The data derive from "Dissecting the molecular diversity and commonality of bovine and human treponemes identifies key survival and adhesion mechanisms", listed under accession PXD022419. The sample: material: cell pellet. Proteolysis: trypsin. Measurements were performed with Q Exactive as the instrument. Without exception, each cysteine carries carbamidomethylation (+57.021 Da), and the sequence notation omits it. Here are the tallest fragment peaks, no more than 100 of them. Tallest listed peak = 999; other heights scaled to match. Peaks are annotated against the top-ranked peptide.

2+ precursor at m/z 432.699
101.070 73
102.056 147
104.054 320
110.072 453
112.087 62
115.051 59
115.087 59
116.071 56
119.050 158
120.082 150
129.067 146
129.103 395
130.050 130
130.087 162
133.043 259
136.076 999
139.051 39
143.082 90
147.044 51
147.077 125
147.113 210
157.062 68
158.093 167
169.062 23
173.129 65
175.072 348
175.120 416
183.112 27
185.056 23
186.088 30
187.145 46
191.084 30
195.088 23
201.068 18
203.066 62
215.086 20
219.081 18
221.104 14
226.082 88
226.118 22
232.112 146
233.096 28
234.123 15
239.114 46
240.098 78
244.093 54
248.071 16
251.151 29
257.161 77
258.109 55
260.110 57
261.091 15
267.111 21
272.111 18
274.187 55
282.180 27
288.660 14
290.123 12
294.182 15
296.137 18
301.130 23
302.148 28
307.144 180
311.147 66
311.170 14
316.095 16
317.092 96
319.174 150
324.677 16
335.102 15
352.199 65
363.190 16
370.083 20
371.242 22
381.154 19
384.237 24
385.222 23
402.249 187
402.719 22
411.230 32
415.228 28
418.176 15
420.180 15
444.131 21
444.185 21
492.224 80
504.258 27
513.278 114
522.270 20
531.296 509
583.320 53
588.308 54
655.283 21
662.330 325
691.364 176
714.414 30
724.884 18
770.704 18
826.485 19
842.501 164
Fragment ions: immonium Q = 101.070, immonium E = 102.056, immonium M = 104.054, immonium R-NH3 = 112.087, y1-NH3+ = 158.093, a2+ = 175.072, y1+ = 175.120, b2-H2O+ = 185.056, b2+ = 203.066, y2-NH3+ = 257.161, y2+ = 274.187, b3-H2O+ = 316.095, y3-H2O+ = 384.237, y3-NH3+ = 385.222, y3+ = 402.249, y4-H2O+ = 513.278, y4+ = 531.296, y5+ = 662.330
Top candidate: DSMEQVR - very high
Chemical formula: C33H57N11O14S | Calculated mass: 863.3807 Da | Explained intensity: 32% | Bonds covered: 5 of 6 | Precursor neutral mass: 863.383 Da | Residues whose order the peaks leave open: D1-S2